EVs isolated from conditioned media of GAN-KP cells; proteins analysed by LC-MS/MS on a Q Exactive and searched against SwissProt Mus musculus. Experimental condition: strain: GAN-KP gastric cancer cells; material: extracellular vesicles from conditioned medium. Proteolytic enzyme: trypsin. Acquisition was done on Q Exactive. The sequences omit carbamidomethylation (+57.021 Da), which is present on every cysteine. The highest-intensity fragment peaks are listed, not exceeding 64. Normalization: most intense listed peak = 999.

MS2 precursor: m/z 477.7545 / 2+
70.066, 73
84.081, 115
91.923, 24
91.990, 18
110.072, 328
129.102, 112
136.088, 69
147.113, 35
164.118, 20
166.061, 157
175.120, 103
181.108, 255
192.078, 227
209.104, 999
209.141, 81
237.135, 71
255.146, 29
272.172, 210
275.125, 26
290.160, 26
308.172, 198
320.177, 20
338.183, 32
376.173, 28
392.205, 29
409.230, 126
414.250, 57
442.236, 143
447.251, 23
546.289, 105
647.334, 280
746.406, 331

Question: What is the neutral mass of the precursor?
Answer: That works out to 953.494 Da: (m/z − 1.00728) × 2.

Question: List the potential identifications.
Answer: {"AHVTHHPR": "firm"}

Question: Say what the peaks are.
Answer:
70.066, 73 Imm-P
84.081, 115 ?
91.923, 24 ?
91.990, 18 ?
110.072, 328 Imm-H
129.102, 112 ?
136.088, 69 ?
147.113, 35 ?
164.118, 20 ?
166.061, 157 ?
175.120, 103 y(1)
181.108, 255 a(2)
192.078, 227 ?
209.104, 999 b(2)
209.141, 81 internal HV-CO
237.135, 71 internal HV
255.146, 29 y(2)-NH3
272.172, 210 y(2)
275.125, 26 internal HH
290.160, 26 b(3)-H2O
308.172, 198 b(3)
320.177, 20 ?
338.183, 32 internal HVT
376.173, 28 internal THH
392.205, 29 y(3)-NH3
409.230, 126 y(3)
414.250, 57 ?
442.236, 143 y(7)^2
447.251, 23 ?
546.289, 105 ?
647.334, 280 y(5)
746.406, 331 y(6)

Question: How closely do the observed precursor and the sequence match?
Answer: The calculated m/z is 477.7545, so the error is +0.1 ppm.

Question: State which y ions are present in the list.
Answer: y1, y2, y3, y5, y6 and y7.